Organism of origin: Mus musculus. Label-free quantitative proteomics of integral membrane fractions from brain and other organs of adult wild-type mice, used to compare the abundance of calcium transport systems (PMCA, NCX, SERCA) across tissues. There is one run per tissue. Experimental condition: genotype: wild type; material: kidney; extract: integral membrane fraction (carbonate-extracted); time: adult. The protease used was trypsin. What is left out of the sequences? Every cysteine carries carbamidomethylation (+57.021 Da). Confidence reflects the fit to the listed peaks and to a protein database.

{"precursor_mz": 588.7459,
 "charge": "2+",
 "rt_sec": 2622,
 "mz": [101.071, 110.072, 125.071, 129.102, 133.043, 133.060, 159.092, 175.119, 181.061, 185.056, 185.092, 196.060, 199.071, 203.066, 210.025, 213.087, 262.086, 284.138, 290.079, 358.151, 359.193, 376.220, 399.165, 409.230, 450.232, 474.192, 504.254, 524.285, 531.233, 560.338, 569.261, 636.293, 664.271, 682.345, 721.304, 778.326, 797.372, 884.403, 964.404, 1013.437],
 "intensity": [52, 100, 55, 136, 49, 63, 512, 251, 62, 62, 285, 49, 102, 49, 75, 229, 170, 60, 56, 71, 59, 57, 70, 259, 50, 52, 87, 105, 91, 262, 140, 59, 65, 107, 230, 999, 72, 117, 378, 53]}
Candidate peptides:
1. DPWGGCSNQR	0.99
Modified residues: only the fixed ones
Calculated monoisotopic mass: 1175.4778 Da
Mass error: -0.5 ppm
Bond coverage: 6 of 9
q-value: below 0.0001
Residues whose order the peaks leave open: G5-C6, S7-Q9
Matched peaks:
y1+ 175.119
y4+ 504.254
y6+ 721.304
y7+ 778.326
y8+ 964.404
y9++ 531.233
b2+ 213.087
b3+ 399.165
y8-NH3++ 474.192
a2+ 185.092
internal PW 284.138
Imm-Q 101.071
Imm-C(cam) 133.043
Imm-W 159.092